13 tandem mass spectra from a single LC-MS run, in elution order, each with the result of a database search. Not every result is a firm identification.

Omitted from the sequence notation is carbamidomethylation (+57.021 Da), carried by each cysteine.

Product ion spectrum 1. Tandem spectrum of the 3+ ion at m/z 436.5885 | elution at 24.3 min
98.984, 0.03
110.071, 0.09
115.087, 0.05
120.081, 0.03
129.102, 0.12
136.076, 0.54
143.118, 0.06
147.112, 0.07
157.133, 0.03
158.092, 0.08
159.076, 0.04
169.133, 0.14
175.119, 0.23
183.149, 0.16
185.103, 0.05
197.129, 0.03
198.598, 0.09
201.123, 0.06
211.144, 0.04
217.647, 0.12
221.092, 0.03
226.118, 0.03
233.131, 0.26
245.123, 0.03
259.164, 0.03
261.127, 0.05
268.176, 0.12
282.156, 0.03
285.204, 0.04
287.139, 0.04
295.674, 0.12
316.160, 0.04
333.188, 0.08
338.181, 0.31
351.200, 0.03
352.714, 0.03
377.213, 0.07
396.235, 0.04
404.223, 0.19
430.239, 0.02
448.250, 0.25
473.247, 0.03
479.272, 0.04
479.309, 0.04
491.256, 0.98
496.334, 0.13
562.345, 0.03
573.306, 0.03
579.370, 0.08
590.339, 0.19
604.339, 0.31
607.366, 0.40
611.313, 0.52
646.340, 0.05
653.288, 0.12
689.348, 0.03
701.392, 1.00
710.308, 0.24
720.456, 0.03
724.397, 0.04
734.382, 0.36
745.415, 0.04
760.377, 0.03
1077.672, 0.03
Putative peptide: KRPPQPLSAASR
Confidence: 99%
Mass error: -2.5 ppm
Order not fixed by the main ion series: K1-R2, A10-S11
Explained peaks: y1-NH3+ at 158.092, int. SA at 159.076, y1+ at 175.119, int. PL-CO at 183.149, int. LS at 201.123, int. PL at 211.144, int. PQ at 226.118, y2-NH3+ at 245.123, b2-NH3+ at 268.176, b2+ at 285.204, b5-NH3++ at 295.674, y3-NH3+ at 316.160, y3+ at 333.188, y7++ at 351.200, b6++ at 352.714, y4+ at 404.223, y5-H2O+ at 473.247, int. RPPQ at 479.272, b4+ at 479.309, y5+ at 491.256, a5+ at 579.370, y6+ at 604.339, b5+ at 607.366, y7+ at 701.392
Further peaks fit a co-eluting peptide: M(ox)LYATTR/2 at m/z 436.22, with b2+ at 261.127, y3+ at 377.213, y4+ at 448.250, y5+ at 611.313, y6+ at 724.397

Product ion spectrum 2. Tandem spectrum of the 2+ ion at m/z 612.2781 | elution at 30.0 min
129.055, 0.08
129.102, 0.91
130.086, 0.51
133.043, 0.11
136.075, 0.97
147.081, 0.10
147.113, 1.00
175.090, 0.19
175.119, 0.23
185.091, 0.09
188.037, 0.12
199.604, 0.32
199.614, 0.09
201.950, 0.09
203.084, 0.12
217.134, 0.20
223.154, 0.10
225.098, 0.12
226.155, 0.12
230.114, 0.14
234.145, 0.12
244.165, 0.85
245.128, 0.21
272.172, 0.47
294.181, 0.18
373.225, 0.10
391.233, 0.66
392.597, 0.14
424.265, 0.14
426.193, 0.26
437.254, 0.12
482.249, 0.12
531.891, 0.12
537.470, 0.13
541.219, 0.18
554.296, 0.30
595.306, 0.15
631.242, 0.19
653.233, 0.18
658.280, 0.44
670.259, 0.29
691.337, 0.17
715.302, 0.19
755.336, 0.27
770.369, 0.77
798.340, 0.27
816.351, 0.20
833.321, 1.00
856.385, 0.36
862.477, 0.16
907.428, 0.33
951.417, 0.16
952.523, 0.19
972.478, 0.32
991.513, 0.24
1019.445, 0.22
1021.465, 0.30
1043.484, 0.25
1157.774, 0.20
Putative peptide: MANHSEYPFK
Confidence: 99%
Mass error: -2.0 ppm
Source protein: Aldo-keto reductase, putative (G4LXS0)
Order not fixed by the main ion series: M1-A2
Explained peaks: y1-H2O+ at 129.102, y1-NH3+ at 130.086, Imm-Y at 136.075, y1+ at 147.113, a2+ at 175.090, b2+ at 203.084, int. PF-CO at 217.134, int. HS at 225.098, int. PF at 245.128, y2+ at 294.181, y3-H2O+ at 373.225, y3+ at 391.233, b5+ at 541.219, y4+ at 554.296, b6-NH3+ at 653.233, b6+ at 670.259, y6+ at 770.369, b7+ at 833.321, y7+ at 907.428, y8+ at 1021.465

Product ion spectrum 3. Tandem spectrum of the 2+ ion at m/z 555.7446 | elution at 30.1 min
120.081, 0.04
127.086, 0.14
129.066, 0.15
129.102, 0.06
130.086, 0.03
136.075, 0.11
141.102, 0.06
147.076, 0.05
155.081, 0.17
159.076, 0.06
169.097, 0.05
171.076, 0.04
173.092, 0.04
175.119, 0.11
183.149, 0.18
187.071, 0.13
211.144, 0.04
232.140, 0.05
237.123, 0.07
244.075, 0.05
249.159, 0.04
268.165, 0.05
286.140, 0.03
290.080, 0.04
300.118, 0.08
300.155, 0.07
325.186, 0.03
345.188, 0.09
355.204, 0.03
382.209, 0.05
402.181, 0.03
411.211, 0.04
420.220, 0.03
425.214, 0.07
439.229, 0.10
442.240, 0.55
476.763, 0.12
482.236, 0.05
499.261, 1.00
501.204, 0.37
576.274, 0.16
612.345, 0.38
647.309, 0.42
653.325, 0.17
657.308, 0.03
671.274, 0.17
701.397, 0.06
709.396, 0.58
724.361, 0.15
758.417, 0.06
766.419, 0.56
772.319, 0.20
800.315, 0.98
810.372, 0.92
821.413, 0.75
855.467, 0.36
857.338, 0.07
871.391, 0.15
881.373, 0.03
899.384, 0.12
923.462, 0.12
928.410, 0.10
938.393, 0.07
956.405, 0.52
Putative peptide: ECPAVDYTR
Confidence: 90%
Mass error: -5.9 ppm
Source protein: Mps one binder kinase activator-like 3 (Mob1 homolog 3) (Mob3) (A0A3Q0KK46)
Order not fixed by the main ion series: E1-C2, V5-D6, Y7-T8
Explained peaks: Imm-Y at 136.075, y1+ at 175.119, b2+ at 290.080, y7++ at 411.211, y3+ at 439.229, y5+ at 653.325, y6+ at 724.361, y7+ at 821.413
Further peaks fit a co-eluting peptide: DAIYANTEGR/2 at m/z 555.26, with b2+ at 187.071, y2+ at 232.140, b3+ at 300.155, y5+ at 576.274, y6+ at 647.309, y7+ at 810.372, y8+ at 923.462

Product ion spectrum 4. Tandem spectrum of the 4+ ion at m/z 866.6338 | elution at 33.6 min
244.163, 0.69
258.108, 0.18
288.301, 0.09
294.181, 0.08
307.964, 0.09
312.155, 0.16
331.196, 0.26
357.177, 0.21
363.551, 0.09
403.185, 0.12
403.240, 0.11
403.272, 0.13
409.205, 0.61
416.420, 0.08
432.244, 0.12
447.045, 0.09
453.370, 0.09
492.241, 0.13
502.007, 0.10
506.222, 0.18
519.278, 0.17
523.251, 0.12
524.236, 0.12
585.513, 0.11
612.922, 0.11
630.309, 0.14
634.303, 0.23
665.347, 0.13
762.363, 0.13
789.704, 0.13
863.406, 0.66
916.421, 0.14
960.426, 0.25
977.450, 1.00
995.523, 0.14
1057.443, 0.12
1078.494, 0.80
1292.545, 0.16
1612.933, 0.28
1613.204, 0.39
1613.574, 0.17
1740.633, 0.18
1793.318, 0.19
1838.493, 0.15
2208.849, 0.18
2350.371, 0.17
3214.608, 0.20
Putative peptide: QEVTTASNEDTESQNPPVDTNQTNTQDSTSPK
Confidence: 90%
Mass error: -2.4 ppm
Order not fixed by the main ion series: Q1-E2, T4-A6, S7-E9, D10-Q22, P31-K32
Explained peaks: y2+ at 244.163, b2+ at 258.108, int. PPV at 294.181, int. PVD at 312.155, y3+ at 331.196, b3+ at 357.177, int. PPVD at 409.205, y4+ at 432.244, y5+ at 519.278, b6+ at 630.309, y6+ at 634.303, y7+ at 762.363, y8+ at 863.406, b9+ at 960.426, y9+ at 977.450, b10-H2O+ at 1057.443, y10+ at 1078.494

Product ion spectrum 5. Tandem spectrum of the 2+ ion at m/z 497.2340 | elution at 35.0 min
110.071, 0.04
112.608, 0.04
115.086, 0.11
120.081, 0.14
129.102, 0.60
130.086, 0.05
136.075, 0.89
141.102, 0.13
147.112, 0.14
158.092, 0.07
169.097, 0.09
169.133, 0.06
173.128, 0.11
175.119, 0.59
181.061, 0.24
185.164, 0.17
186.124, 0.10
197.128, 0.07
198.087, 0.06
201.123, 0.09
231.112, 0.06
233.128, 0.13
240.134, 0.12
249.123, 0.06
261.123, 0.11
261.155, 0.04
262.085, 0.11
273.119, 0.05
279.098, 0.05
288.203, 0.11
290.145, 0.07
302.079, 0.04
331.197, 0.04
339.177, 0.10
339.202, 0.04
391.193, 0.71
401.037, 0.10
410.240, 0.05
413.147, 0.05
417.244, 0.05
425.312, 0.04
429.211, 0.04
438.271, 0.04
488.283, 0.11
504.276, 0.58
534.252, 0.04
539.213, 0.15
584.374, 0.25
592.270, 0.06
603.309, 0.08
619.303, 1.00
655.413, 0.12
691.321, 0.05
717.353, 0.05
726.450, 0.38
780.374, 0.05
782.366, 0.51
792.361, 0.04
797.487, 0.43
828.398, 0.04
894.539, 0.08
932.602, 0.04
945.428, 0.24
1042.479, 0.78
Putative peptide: EFNDAELR
Confidence: 90%
Mass error: -2.9 ppm
Order not fixed by the main ion series: E1-F2
Explained peaks: Imm-F at 120.081, y1-NH3+ at 158.092, y1+ at 175.119, a2+ at 249.123, y2+ at 288.203, y3+ at 417.244, y4+ at 488.283, y5+ at 603.309, y6+ at 717.353
Further peaks fit a co-eluting peptide: VPAAAPQLVK/2 at m/z 497.31, with y1+ at 147.112, b2+ at 197.128, b4+ at 339.202, b5+ at 410.240, y5+ at 584.374, y6+ at 655.413, y7+ at 726.450, y8+ at 797.487, y9+ at 894.539

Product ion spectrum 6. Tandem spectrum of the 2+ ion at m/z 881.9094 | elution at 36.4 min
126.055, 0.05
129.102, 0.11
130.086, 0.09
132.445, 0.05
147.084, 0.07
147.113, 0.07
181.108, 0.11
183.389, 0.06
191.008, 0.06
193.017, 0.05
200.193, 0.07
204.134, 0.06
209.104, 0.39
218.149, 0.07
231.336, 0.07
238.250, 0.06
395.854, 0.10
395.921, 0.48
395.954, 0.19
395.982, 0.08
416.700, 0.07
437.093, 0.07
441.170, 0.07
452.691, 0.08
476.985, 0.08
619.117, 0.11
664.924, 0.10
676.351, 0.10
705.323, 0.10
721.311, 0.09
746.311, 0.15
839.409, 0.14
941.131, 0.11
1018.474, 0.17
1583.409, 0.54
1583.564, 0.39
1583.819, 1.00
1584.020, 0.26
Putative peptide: HATLEQEDYTIDEAK
Confidence: 90%
Mass error: -0.8 ppm
Order not fixed by the main ion series: H1-A2, T3-D8, T10-E13
Explained peaks: y1-H2O+ at 129.102, y1-NH3+ at 130.086, y1+ at 147.113, a2+ at 181.108, b2+ at 209.104, y2+ at 218.149, y6+ at 676.351, y7+ at 839.409

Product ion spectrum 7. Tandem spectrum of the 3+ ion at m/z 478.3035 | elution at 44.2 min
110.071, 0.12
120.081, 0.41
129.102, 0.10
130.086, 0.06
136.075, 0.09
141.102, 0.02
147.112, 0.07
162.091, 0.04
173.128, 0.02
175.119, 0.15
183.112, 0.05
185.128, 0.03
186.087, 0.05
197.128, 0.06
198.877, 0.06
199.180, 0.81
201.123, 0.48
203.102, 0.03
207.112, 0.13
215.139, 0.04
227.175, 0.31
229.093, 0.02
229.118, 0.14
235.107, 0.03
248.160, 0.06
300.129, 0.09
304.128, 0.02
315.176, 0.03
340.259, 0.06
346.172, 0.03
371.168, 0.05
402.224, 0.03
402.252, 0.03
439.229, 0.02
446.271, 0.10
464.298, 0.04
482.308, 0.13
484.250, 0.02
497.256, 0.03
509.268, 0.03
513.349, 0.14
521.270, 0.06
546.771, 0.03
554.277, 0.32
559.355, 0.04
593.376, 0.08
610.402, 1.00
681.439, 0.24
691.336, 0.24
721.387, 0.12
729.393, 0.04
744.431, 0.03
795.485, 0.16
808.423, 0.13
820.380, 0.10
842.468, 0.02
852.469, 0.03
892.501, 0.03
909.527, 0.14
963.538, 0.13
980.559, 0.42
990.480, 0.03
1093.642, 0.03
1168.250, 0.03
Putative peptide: LIIIANNAPPLRK
Confidence: 99%
Mass error: -2.7 ppm
Source protein: Large ribosomal subunit protein eL30 (G4VQR9)
Order not fixed by the main ion series: P10-R12
Explained peaks: y1-H2O+ at 129.102, y1-NH3+ at 130.086, y1+ at 147.112, int. IA at 185.128, int. AN at 186.087, a2+ at 199.180, b2+ at 227.175, int. NN at 229.093, int. ANN at 300.129, b3+ at 340.259, int. ANNA at 371.168, int. PPLR at 464.298, y4+ at 513.349, y5-NH3+ at 593.376, y5+ at 610.402, y6+ at 681.439, y7+ at 795.485, y8-NH3+ at 892.501, y8+ at 909.527, y9-NH3+ at 963.538, y9+ at 980.559, y10+ at 1093.642
Further peaks fit a co-eluting peptide: DLLTGLEHGGGAHR/3 at m/z 478.25, with y1+ at 175.119, b2+ at 229.118, y5+ at 497.256, y6+ at 554.277, y7+ at 691.336, y8+ at 820.380, y10+ at 990.480

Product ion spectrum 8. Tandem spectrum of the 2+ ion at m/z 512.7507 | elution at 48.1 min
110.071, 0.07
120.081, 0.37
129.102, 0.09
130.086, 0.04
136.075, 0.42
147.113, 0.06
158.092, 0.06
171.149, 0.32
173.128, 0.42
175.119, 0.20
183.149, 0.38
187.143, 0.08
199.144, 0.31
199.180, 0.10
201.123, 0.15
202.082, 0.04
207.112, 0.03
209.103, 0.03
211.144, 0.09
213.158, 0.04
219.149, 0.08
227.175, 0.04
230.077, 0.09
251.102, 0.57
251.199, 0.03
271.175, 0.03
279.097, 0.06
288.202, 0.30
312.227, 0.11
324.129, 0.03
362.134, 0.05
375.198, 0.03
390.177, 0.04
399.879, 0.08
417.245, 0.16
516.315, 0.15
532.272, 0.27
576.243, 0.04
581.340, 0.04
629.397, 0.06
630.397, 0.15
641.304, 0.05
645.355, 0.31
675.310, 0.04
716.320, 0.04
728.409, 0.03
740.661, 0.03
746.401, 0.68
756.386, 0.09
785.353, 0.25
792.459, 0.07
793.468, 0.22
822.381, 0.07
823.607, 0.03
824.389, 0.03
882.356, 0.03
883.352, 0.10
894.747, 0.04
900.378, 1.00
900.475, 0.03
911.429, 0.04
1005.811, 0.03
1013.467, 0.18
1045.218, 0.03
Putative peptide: DYTLDEIR
Confidence: 99%
Mass error: -0.4 ppm
Source protein: Nicotinamide phosphoribosyltransferase (G4VE80)
Order not fixed by the main ion series: D1-Y2
Explained peaks: Imm-Y at 136.075, y1-NH3+ at 158.092, y1+ at 175.119, a2+ at 251.102, y2-NH3+ at 271.175, b2+ at 279.097, y2+ at 288.202, b3-H2O+ at 362.134, y3+ at 417.245, y4+ at 532.272, y5+ at 645.355, y6+ at 746.401
Further peaks fit a co-eluting peptide: VVLLPIDGSEHAER/3 at m/z 512.28, with b2+ at 199.144, b3+ at 312.227, y3+ at 375.198, y7+ at 785.353, y8+ at 900.378, y9+ at 1013.467

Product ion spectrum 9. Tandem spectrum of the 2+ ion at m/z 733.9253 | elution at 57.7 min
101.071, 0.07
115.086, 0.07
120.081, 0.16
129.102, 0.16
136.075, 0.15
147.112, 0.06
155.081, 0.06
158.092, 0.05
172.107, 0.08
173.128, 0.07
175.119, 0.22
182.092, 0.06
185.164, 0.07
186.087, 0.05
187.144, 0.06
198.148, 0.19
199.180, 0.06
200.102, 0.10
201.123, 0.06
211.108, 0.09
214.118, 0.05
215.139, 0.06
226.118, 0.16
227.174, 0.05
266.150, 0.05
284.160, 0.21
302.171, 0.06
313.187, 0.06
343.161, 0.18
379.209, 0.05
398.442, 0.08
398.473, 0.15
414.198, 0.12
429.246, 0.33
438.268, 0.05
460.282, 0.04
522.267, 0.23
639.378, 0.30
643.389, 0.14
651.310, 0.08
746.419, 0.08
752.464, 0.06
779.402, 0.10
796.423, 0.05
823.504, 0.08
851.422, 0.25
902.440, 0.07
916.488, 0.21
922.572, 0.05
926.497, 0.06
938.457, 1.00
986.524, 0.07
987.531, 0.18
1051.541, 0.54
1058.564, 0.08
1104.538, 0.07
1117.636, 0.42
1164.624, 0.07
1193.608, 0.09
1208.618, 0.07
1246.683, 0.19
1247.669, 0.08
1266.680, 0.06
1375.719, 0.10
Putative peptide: VLCATVAIPLPNAK
Confidence: 90%
Mass error: +2.3 ppm
Order not fixed by the main ion series: V1-T5, P9-L10, P11-A13
Explained peaks: y1-H2O+ at 129.102, y1+ at 147.112, a2+ at 185.164, y2-NH3+ at 201.123, y4+ at 429.246, y6+ at 639.378, y7+ at 752.464, y8+ at 823.504, y9+ at 922.572, b11-H2O+ at 1117.636
Further peaks fit a co-eluting peptide: LSTLLSTVEPYSR/2 at m/z 733.39, with y1+ at 175.119, b3+ at 302.171, y4+ at 522.267, y5+ at 651.310, y7+ at 851.422, y8+ at 938.457, y9+ at 1051.541, y10+ at 1164.624

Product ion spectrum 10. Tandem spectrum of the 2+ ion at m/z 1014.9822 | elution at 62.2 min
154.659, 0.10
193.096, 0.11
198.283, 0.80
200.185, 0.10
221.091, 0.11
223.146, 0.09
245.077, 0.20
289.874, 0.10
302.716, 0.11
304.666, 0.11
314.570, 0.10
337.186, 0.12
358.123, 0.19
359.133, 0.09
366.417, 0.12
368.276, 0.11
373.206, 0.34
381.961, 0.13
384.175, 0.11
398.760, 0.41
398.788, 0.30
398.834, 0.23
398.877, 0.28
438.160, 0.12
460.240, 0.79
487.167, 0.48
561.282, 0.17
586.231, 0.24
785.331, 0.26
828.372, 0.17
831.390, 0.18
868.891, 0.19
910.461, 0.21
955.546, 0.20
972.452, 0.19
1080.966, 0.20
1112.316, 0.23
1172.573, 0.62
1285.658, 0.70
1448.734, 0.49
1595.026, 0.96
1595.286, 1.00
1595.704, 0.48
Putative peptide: GYCSLYLNEENLISPEK
Confidence: 90%
Mass error: -0.6 ppm
Order not fixed by the main ion series: G1-Y2, C3-Y6, N8-I13, P15-K17
Explained peaks: a2+ at 193.096, b2+ at 221.091, y3+ at 373.206, y4+ at 460.240, y10+ at 1172.573, y11+ at 1285.658

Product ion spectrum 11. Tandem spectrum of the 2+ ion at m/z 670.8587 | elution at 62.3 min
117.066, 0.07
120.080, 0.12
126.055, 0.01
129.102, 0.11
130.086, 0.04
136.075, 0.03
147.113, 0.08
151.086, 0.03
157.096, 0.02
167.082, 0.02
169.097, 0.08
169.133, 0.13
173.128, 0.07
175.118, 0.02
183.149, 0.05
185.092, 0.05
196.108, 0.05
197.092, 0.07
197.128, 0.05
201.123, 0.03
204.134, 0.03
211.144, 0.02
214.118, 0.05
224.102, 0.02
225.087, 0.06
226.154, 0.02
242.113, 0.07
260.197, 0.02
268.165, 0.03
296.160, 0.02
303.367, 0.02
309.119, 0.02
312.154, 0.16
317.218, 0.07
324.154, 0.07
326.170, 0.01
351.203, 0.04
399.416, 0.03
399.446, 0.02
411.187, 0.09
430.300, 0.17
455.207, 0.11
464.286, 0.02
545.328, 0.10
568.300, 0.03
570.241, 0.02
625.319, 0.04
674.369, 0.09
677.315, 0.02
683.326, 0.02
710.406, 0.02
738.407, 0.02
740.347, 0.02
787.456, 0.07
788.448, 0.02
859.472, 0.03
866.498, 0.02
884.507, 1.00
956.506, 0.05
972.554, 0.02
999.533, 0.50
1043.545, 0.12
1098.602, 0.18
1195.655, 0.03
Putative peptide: LSPSSYEIIFGK
Confidence: 90%
Mass error: +0.4 ppm
Source protein: Transmembrane 9 superfamily member (A0A3Q0KRR9)
Order not fixed by the main ion series: L1-S2, S5-I8
Explained peaks: Imm-F at 120.080, y1-H2O+ at 129.102, y1-NH3+ at 130.086, Imm-Y at 136.075, y1+ at 147.113, a2+ at 173.128, b2+ at 201.123, y2+ at 204.134, y3+ at 351.203, y4+ at 464.286, y8+ at 956.506, y9+ at 1043.545

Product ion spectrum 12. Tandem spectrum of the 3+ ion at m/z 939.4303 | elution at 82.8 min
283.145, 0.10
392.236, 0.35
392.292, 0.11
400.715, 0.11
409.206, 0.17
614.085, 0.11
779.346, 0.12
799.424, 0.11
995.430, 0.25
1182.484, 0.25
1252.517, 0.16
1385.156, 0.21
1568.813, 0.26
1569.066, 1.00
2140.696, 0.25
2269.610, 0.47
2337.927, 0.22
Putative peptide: QLLEDSLQAQQYFADASEAESWMR
Confidence: 60%
Explained peaks: y6+ at 779.346, b7+ at 799.424, y8+ at 995.430, y11+ at 1252.517

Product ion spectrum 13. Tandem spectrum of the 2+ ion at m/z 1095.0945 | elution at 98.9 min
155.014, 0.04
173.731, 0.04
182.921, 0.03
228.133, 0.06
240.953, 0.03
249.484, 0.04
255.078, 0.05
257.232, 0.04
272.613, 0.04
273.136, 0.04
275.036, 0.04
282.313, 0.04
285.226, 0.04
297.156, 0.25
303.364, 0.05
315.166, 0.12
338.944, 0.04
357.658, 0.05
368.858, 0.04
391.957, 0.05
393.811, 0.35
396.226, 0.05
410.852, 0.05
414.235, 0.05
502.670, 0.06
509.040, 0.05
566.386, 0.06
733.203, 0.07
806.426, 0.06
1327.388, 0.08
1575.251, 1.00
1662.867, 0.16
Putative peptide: LNSIVPGANLVEMYLVEISK
Confidence: 45%
Lower-ranked matches: LNSVIPGANLVEMYLVEISK - 15%
Two adjacent residues could be the other way round.
Explained peaks for the first candidate: b2+ at 228.133, b3-H2O+ at 297.156, b3+ at 315.166, y15+ at 1662.867

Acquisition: Organism of origin: Schistosoma mansoni. Reanalysis of shotgun proteomics data from dissected esophageal fragments of adult Schistosoma mansoni worms, aimed at characterising esophageal gland proteins (such as MEG proteins) as potential vaccine antigens. The original design compared esophageal fragments with the posterior male body as a reference proteome. Sample conditions: material: esophageal fragment of adult worm; time: adult, 45 days after mouse infection. The sample was digested using trypsin. Spectrometer: Q Exactive HF.